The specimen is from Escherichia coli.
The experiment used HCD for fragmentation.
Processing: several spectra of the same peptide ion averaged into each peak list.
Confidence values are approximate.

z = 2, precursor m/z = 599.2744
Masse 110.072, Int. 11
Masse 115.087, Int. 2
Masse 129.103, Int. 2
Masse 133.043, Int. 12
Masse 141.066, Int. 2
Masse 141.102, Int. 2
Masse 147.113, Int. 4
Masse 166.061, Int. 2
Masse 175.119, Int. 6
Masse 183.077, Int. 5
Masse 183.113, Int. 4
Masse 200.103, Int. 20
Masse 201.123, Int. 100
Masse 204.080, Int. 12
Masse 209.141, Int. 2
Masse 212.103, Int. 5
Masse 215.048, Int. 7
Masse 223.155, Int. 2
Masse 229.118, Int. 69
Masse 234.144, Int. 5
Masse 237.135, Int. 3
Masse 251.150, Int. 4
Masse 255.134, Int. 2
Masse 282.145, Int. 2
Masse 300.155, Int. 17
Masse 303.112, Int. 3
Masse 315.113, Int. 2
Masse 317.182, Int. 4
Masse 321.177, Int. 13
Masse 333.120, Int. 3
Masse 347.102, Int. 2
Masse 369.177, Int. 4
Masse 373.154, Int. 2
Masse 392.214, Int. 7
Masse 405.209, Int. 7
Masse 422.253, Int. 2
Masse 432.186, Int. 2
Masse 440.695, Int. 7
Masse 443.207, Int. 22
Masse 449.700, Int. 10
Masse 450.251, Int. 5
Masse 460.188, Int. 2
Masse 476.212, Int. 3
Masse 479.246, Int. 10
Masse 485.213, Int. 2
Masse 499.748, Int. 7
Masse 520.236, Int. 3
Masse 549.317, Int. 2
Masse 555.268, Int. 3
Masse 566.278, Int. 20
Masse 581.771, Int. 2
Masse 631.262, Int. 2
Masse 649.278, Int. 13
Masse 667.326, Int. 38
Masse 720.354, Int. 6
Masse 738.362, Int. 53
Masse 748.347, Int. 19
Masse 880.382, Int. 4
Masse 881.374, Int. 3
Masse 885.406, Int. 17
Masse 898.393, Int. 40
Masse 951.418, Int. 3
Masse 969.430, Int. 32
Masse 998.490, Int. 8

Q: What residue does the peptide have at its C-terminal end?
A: That is lysine (K).

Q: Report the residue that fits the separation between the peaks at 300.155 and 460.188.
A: The two peaks differ by 160.033; this matches cysteine (C) with carbamidomethylation, residue mass 160.031.

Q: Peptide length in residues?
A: Residues: 12.

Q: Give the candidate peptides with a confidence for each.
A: DLAC(cam)ATSSASSK
Confidence: 99%

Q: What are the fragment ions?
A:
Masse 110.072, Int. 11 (none)
Masse 115.087, Int. 2 (none)
Masse 129.103, Int. 2 (y1-H2O)
Masse 133.043, Int. 12 (C(cam) immonium)
Masse 141.066, Int. 2 (none)
Masse 141.102, Int. 2 (none)
Masse 147.113, Int. 4 (y1)
Masse 166.061, Int. 2 (none)
Masse 175.119, Int. 6 (none)
Masse 183.077, Int. 5 (none)
Masse 183.113, Int. 4 (none)
Masse 200.103, Int. 20 (none)
Masse 201.123, Int. 100 (a2)
Masse 204.080, Int. 12 (none)
Masse 209.141, Int. 2 (none)
Masse 212.103, Int. 5 (none)
Masse 215.048, Int. 7 (none)
Masse 223.155, Int. 2 (none)
Masse 229.118, Int. 69 (b2)
Masse 234.144, Int. 5 (y2)
Masse 237.135, Int. 3 (none)
Masse 251.150, Int. 4 (none)
Masse 255.134, Int. 2 (none)
Masse 282.145, Int. 2 (b3-H2O)
Masse 300.155, Int. 17 (b3)
Masse 303.112, Int. 3 (int AC(cam)A)
Masse 315.113, Int. 2 (int C(cam)AT-H2O)
Masse 317.182, Int. 4 (none)
Masse 321.177, Int. 13 (y3)
Masse 333.120, Int. 3 (int C(cam)AT)
Masse 347.102, Int. 2 (none)
Masse 369.177, Int. 4 (none)
Masse 373.154, Int. 2 (none)
Masse 392.214, Int. 7 (y4)
Masse 405.209, Int. 7 (none)
Masse 422.253, Int. 2 (none)
Masse 432.186, Int. 2 (a4)
Masse 440.695, Int. 7 (y9-H2O²⁺)
Masse 443.207, Int. 22 (none)
Masse 449.700, Int. 10 (y9²⁺)
Masse 450.251, Int. 5 (none)
Masse 460.188, Int. 2 (b4)
Masse 476.212, Int. 3 (y10-H2O²⁺)
Masse 479.246, Int. 10 (y5)
Masse 485.213, Int. 2 (none)
Masse 499.748, Int. 7 (none)
Masse 520.236, Int. 3 (none)
Masse 549.317, Int. 2 (none)
Masse 555.268, Int. 3 (none)
Masse 566.278, Int. 20 (y6)
Masse 581.771, Int. 2 (none)
Masse 631.262, Int. 2 (none)
Masse 649.278, Int. 13 (none)
Masse 667.326, Int. 38 (y7)
Masse 720.354, Int. 6 (y8-H2O)
Masse 738.362, Int. 53 (y8)
Masse 748.347, Int. 19 (none)
Masse 880.382, Int. 4 (y9-H2O)
Masse 881.374, Int. 3 (y9-NH3)
Masse 885.406, Int. 17 (none)
Masse 898.393, Int. 40 (y9)
Masse 951.418, Int. 3 (y10-H2O)
Masse 969.430, Int. 32 (y10)
Masse 998.490, Int. 8 (none)

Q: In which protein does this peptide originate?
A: Aerobic glycerol-3-phosphate dehydrogenase (glpD, P13035), residues 36 to 47.

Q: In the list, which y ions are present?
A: y1, y2, y3, y4, y5, y6, y7, y8, y9 and y10.

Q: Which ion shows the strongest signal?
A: m/z 201.123 = a2; the first 2 residues (DL), charge 1+, minus CO.

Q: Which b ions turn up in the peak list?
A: b2, b3 and b4.